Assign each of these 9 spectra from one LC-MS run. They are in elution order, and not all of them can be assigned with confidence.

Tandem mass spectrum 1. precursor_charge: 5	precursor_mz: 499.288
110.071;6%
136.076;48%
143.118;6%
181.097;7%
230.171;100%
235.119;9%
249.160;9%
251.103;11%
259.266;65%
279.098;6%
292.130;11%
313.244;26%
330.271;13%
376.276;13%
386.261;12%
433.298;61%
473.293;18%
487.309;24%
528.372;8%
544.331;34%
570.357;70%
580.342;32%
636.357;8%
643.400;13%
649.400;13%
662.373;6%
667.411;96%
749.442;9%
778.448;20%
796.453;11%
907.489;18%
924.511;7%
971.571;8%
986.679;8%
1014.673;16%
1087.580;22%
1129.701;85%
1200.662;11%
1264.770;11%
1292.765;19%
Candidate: K[+229.1629]EGLK[+229.1629]DYLYQEPHGK[+229.1629] - more likely than not, 65% or [+229.1629]-KEGLK[+229.1629]DYLYQEPHGK[+229.1629] - less likely, 35%
Peak labels (first sequence):
110.071 imm H
136.076 imm Y
230.171 cleaved tag
235.119 internal PH
251.103 internal DY-CO
279.098 internal DY
292.130 internal YQ
330.271 a1
376.276 y1
433.298 y2
473.293 internal K[+229.1629]D
487.309 b2
528.372 internal GLK[+229.1629]
544.331 b3
570.357 y3
636.357 internal K[+229.1629]DY
643.400 internal GLK[+229.1629]D
649.400 y4-H2O
667.411 y4
749.442 internal LK[+229.1629]DY
778.448 y5-H2O
796.453 y5
907.489 y6-NH3
924.511 y6
986.679 a5
1014.673 b5
1087.580 y7
1129.701 b6
1200.662 y8
1264.770 a7
1292.765 b7

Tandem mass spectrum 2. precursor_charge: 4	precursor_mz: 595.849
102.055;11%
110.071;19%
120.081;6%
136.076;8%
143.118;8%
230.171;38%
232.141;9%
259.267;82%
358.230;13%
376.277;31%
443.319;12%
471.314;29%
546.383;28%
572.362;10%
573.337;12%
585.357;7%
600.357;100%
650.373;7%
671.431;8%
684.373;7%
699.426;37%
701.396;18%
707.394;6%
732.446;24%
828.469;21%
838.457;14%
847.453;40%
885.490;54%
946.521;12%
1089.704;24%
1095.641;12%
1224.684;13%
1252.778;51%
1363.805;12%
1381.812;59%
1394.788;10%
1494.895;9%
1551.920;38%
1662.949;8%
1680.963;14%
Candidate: [+229.1629]-AGIEVEGIEYK[+229.1629]GEGIK[+229.1629] picked at isotope +1 - almost certain, 99%
Peak labels:
102.055 imm E
136.076 imm Y
230.171 cleaved tag
358.230 b2
376.277 y1
443.319 a3
471.314 b3
546.383 y3
572.362 a4
600.357 b4
650.373 internal EYK[+229.1629]
671.431 a5
699.426 b5
707.394 internal EYK[+229.1629]G
732.446 y5
828.469 b6
885.490 b7
946.521 y13-NH3++
1089.704 y6
1252.778 y7
1363.805 y8-H2O
1381.812 y8
1494.895 y9
1551.920 y10
1662.949 y11-H2O
1680.963 y11

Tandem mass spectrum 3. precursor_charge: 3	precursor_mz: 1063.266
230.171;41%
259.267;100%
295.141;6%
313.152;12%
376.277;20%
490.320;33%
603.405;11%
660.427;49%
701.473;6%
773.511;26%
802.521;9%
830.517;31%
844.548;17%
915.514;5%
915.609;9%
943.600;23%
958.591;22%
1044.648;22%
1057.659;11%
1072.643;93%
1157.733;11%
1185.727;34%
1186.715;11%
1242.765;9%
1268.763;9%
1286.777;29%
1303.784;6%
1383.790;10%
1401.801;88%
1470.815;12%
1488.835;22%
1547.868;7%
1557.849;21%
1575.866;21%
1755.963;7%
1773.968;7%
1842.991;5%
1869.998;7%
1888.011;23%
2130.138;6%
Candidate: [+229.1629]-NK[+229.1629]ELEITN[+0.9840]SSPTNIEVNALGINK[+229.1629] picked at isotope +1 - highly likely, 90%
Peak labels:
230.171 cleaved tag
295.141 internal PTN-H2O
313.152 internal PTN
376.277 y1
490.320 y2
603.405 y3
660.427 y4
701.473 b2
773.511 y5
802.521 a3
830.517 b3
844.548 y6
915.609 a4
943.600 b4
958.591 y7
1044.648 a5
1057.659 y8
1072.643 b5
1157.733 a6
1185.727 b6
1268.763 b7-H2O
1286.777 b7
1383.790 b8-H2O
1401.801 b8
1470.815 b9-H2O
1488.835 b9
1547.868 a10
1557.849 b10-H2O
1575.866 b10
1755.963 b12-H2O
1773.968 b12
1869.998 b13-H2O
1888.011 b13
2130.138 b15

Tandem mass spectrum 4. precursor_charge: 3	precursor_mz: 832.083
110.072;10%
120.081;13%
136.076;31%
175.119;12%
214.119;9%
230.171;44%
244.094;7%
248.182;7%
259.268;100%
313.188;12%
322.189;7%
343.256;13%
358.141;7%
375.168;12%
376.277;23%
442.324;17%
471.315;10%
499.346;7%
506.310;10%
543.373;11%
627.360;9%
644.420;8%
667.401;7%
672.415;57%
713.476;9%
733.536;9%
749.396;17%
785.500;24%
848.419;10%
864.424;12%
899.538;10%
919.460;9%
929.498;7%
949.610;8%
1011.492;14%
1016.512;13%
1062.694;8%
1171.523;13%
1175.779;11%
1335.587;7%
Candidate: [+229.1629]-LVTEINTGTYC[+57.0215]FDNEALFR picked at isotope +2 - almost certain, 99%
Peak labels:
120.081 imm F
136.076 imm Y
175.119 y1
230.171 cleaved tag
244.094 internal NE
322.189 y2
343.256 b1
442.324 b2
506.310 y4
543.373 b3
644.420 a4
672.415 b4
749.396 y6
785.500 b5
864.424 y7
899.538 b6
1011.492 y8
1171.523 y9

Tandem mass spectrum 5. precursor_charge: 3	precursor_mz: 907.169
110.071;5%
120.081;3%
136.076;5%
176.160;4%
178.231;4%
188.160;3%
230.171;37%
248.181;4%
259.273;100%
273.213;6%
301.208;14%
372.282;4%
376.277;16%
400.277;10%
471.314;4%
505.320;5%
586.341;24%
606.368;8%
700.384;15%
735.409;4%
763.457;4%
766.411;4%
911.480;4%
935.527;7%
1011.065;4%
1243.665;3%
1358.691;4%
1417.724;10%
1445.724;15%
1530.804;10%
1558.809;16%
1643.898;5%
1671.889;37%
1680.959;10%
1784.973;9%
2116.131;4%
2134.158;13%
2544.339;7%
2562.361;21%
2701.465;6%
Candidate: not identified

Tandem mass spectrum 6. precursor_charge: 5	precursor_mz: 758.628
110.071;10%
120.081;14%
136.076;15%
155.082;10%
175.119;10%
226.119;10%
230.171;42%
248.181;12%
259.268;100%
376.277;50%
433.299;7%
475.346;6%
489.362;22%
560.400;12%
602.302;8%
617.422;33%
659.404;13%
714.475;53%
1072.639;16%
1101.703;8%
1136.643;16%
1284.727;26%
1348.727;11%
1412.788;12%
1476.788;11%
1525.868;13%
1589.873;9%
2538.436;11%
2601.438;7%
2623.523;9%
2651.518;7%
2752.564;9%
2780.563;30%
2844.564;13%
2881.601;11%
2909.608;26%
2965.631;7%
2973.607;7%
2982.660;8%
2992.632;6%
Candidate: [+229.1629]-M[+15.9949]SSDLK[+229.1629]PDQLLTIVDREVSLEETPGALK[+229.1629] picked at isotope +1 - highly likely, 90%
Peak labels:
226.119 internal PGA
230.171 cleaved tag
376.277 y1
489.362 y2
560.400 y3
602.302 b4-CH4SO
617.422 y4
714.475 y5
1072.639 b6-CH4SO
1136.643 b6
1284.727 b8-CH4SO
1348.727 b8
1412.788 b9-CH4SO
1476.788 b9
1525.868 b10-CH4SO
1589.873 b10
2538.436 b19-CH4SO
2651.518 b20-CH4SO
2780.563 b21-CH4SO
2844.564 b21
2909.608 b22-CH4SO
2973.607 b22

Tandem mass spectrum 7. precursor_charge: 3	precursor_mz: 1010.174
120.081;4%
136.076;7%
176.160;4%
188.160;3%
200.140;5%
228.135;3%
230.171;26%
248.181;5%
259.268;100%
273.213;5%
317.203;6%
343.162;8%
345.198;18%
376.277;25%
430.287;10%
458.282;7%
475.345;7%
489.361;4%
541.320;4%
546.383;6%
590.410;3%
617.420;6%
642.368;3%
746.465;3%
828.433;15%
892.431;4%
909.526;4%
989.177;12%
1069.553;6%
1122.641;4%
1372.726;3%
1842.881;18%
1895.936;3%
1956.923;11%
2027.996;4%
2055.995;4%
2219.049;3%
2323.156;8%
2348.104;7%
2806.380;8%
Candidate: [+229.1629]-DLM[+15.9949]TADLQYC[+57.0215]TVLDNVYEAAVK[+229.1629] plus a sodium ion in place of a proton (+21.982 Da), site not determined - highly likely, 90%
Peak labels:
136.076 imm Y
230.171 cleaved tag
317.203 a1
345.198 b1
376.277 y1
430.287 a2
458.282 b2
475.345 y2
541.320 b3-CH4SO
546.383 y3
617.420 y4
642.368 b4-CH4SO
746.465 y5
828.433 b6-CH4SO
892.431 b6
909.526 y6
1122.641 y8
1372.726 y10
1842.881 b14-CH4SO
1895.936 y14
1956.923 b15-CH4SO
2055.995 b16-CH4SO
2219.049 b17-CH4SO
2323.156 y18
2348.104 b18-CH4SO

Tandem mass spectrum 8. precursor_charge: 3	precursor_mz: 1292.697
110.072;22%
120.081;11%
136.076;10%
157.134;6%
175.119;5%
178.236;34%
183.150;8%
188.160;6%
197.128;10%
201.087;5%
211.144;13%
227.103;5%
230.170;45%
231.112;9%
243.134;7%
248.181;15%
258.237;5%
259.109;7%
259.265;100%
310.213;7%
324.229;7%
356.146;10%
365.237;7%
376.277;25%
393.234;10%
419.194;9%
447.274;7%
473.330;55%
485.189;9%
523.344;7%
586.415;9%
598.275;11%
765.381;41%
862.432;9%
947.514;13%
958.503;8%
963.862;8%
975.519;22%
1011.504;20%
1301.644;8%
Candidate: [+229.1629]-YWGEPIPVIHWEDGTSTAVPEEELPLILPK[+229.1629] picked at isotope +2 - about even, 60%
Peak labels:
110.072 imm H
136.076 imm Y
230.170 cleaved tag
310.213 internal IPV
324.229 internal LPL
356.146 internal PEE
365.237 a1
376.277 y1
393.234 b1
447.274 internal PVIH
473.330 y2
485.189 internal PEEE
586.415 y3
598.275 internal PEEEL
765.381 b4
862.432 b5
975.519 b6

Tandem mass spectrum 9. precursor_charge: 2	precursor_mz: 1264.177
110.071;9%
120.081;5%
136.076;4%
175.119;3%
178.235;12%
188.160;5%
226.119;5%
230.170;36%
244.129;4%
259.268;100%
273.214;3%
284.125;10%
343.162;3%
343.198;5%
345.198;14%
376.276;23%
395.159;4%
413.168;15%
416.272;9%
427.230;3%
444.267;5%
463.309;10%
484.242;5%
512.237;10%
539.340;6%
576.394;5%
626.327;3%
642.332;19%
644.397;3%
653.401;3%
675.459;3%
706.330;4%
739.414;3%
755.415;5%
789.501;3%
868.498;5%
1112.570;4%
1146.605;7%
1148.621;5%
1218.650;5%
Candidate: [+229.1629]-DVM[+15.9949]DLLEDVDFSINVISK[+229.1629] picked at isotope +1 - highly likely, 90%
Peak labels:
120.081 imm F
230.170 cleaved tag
345.198 b1
376.276 y1
416.272 a2
444.267 b2
463.309 y2
576.394 y3
642.332 b4-CH4SO
675.459 y4
706.330 b4
755.415 b5-CH4SO
789.501 y5
868.498 b6-CH4SO
1112.570 b8-CH4SO

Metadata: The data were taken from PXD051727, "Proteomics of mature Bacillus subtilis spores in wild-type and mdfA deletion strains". The sample was prepared from Bacillus subtilis PY79. Sample details: strain: PY79; material: mature spores; extract: high pH reversed-phase peptide fraction; fraction: 4. The proteins underwent trypsin digestion. Which instrument? Orbitrap Fusion.